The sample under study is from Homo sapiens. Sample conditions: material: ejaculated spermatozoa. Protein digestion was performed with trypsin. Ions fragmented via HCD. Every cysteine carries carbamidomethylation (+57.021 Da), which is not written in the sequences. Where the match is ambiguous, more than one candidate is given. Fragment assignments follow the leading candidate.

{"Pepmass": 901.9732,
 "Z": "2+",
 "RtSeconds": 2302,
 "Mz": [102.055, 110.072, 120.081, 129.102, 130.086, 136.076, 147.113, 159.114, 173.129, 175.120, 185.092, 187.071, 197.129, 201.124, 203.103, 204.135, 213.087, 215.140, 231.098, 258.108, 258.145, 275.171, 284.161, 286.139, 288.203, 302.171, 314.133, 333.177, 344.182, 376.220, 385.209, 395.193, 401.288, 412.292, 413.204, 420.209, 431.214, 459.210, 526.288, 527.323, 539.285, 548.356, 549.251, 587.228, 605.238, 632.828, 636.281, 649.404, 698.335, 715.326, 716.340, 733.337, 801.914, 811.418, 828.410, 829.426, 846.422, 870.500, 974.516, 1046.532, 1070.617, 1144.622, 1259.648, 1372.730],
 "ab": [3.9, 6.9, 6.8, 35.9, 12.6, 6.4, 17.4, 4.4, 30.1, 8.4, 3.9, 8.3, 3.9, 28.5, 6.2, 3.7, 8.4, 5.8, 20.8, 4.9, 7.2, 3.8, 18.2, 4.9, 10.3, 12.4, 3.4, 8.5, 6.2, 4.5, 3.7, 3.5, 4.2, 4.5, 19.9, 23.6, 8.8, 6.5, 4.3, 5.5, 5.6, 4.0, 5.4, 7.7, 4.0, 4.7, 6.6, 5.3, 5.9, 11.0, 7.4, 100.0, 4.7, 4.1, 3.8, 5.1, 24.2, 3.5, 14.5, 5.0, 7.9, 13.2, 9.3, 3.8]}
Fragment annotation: 147.11 is y1 +K, 333.18 is y3 +GE, 420.21 is y4 +S, 549.25 is y5 +E, 636.28 is y6 +S, 733.34 is y7 +P, 846.42 is y8 +I, 974.52 is y9 +K, 1144.62 is y11 +GL, 1259.65 is y12 +D, 1372.73 is y13 +L, 801.91 is y15^2+ +TE, 201.12 is b2 +SL, 302.17 is b3 +T, 431.21 is b4 +E, 716.34 is b7 +LDG, 829.43 is b8 +L, 1070.62 is b10 +KI, 129.10 is y1-H2O, 130.09 is y1-NH3, 258.15 is y2-H2O, 715.33 is y7-H2O, 828.41 is y8-H2O, 284.16 is b3-H2O, 413.20 is b4-H2O, 526.29 is b5-H2O, 698.34 is b7-H2O, 811.42 is b8-H2O, 173.13 is a2, 185.09 is int PS, 187.07 is int GE, 197.13 is int LT-H2O, 203.10 is int TE-CO, 213.09 is int TE-H2O, 215.14 is int LT, 231.10 is int TE, 286.14 is int LDG, 314.13 is int PSE, 344.18 is int LTE, 412.29 is int GLKI, 459.21 is int TELD, 587.23 is int PSESGE, 102.06 is imm. E
Sequences that fit:
  SLTELDGLKIPSESGEK - 0.99
Modified residues: none; Mass error: +0.5 ppm; Explained intensity: 83%; Protein's organism: Homo sapiens; Observed mass: 1801.932 Da; Residues the ladder does not order: S1-L2, G15-E16